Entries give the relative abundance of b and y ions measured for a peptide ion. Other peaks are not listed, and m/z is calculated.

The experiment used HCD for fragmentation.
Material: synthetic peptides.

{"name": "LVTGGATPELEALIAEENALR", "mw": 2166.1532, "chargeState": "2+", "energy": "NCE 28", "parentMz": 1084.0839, "mz_values": [175.119, 213.160, 288.203, 314.207, 359.240, 371.229, 473.283, 499.287, 600.335, 602.326, 697.388, 731.368, 784.420, 802.405, 915.489, 927.484, 978.008, 1028.573, 1068.557, 1099.611, 1139.594, 1228.653, 1252.678, 1341.737, 1365.762, 1470.780, 1567.833, 1853.960], "intensity_values": [5, 1, 2, 15, 2, 1, 10, 4, 32, 8, 1, 11, 17, 37, 20, 6, 1, 10, 3, 17, 2, 15, 3, 7, 2, 3, 100, 6], "ion": ["y1", "b2", "y2", "b3", "y3", "b4", "y4", "b6", "b7", "y5", "b8", "y6", "y14++", "y7", "y8", "y18++", "y19++", "y9", "b11", "y10", "b12", "y11", "b13", "y12", "b14", "y13", "y14", "y18"]}

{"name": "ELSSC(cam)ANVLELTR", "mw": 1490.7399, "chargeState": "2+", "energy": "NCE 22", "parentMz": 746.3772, "mz_values": [175.119, 243.134, 276.167, 330.166, 389.251, 518.293, 538.282, 577.229, 581.798, 625.314, 631.377, 648.266, 681.856, 730.446, 762.309, 844.489, 861.377, 915.526, 974.461, 1075.556, 1162.589, 1249.620], "intensity_values": [22, 35, 32, 16, 42, 61, 14, 8, 7, 53, 100, 11, 10, 31, 10, 50, 19, 63, 11, 43, 35, 59], "ion": ["y1", "b2", "y2", "b3", "y3", "y4", "y9++", "b5", "y10++", "y11++", "y5", "b6", "y12++", "y6", "b7", "y7", "b8", "y8", "b9", "y9", "y10", "y11"]}

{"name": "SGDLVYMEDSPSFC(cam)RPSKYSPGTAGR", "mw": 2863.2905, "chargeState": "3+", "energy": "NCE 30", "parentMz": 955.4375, "mz_values": [145.061, 175.119, 260.088, 373.172, 472.240, 558.299, 635.304, 645.331, 792.391, 808.395, 884.433, 927.949, 985.463, 1049.984, 1115.504, 1120.575, 1197.036, 1246.570], "intensity_values": [4, 11, 100, 70, 35, 4, 10, 3, 3, 4, 30, 77, 29, 30, 45, 4, 85, 10], "ion": ["b2", "y1", "b3", "b4", "b5", "y6", "b6", "y7", "y14++", "y8", "y16++", "y17++", "y18++", "y19++", "y20++", "y11", "y21++", "y22++"]}

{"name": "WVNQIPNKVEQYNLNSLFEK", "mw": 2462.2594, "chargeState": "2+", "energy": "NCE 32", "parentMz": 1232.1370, "mz_values": [147.113, 276.155, 286.155, 400.198, 423.224, 528.257, 536.308, 623.340, 641.341, 737.383, 738.393, 807.407, 850.467, 863.949, 911.970, 964.510, 1079.600, 1089.563, 1127.573, 1208.642, 1255.632, 1336.701, 1384.674, 1483.743, 1613.807], "intensity_values": [8, 14, 41, 30, 41, 100, 15, 23, 59, 19, 16, 2, 10, 2, 12, 17, 9, 4, 7, 2, 6, 2, 14, 6, 3], "ion": ["y1", "y2", "b2", "b3", "y3", "b4", "y4", "y5", "b5", "y6", "b6", "b13++", "y7", "b14++", "y15++", "y8", "b9", "y18++", "y9", "b10", "y10", "b11", "y11", "y12", "b13"]}

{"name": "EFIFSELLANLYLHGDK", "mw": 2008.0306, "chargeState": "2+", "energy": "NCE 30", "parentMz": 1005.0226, "mz_values": [147.113, 277.118, 319.161, 390.202, 456.220, 537.271, 569.304, 624.303, 732.367, 736.891, 810.425, 845.452, 866.429, 866.967, 959.495, 1030.532, 1143.616, 1256.700, 1472.774, 1619.843], "intensity_values": [24, 100, 20, 57, 38, 18, 33, 11, 25, 15, 20, 20, 22, 22, 57, 91, 58, 47, 41, 38], "ion": ["y1", "b2", "y3", "b3", "y4", "b4", "y5", "b5", "y6", "y13++", "y14++", "y7", "b7", "y15++", "y8", "y9", "y10", "y11", "y13", "y14"]}

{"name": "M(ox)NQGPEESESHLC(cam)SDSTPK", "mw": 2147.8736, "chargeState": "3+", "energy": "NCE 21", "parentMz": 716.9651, "mz_values": [147.113, 244.166, 262.086, 390.144, 432.245, 447.166, 566.259, 674.296, 678.280, 738.817, 851.865, 859.325, 880.376, 907.419, 944.405, 1001.426, 1044.478], "intensity_values": [3, 6, 24, 26, 7, 10, 7, 16, 4, 10, 41, 7, 100, 3, 27, 6, 3], "ion": ["y1", "y2", "b2", "b3", "y4", "b4", "y10++", "y12++", "b12++", "y13++", "y15++", "b15++", "y16++", "y8", "y17++", "y18++", "y9"]}

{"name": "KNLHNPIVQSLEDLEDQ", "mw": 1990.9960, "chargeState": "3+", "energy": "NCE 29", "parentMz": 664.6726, "mz_values": [147.076, 262.103, 304.169, 352.696, 356.229, 391.146, 409.238, 458.772, 493.288, 504.230, 522.801, 566.317, 607.331, 622.859, 687.380, 704.384, 744.894, 801.436, 817.468, 865.957, 916.536, 923.471, 1044.595, 1131.627, 1244.711], "intensity_values": [100, 83, 3, 6, 3, 5, 12, 10, 11, 2, 13, 21, 20, 15, 18, 3, 77, 31, 11, 25, 17, 21, 8, 3, 3], "ion": ["y1", "y2", "b5++", "b6++", "b3", "y3", "b7++", "b8++", "b4", "y4", "b9++", "b10++", "b5", "b11++", "b12++", "b6", "b13++", "b14++", "b7", "b15++", "b8", "b16++", "b9", "b10", "b11"]}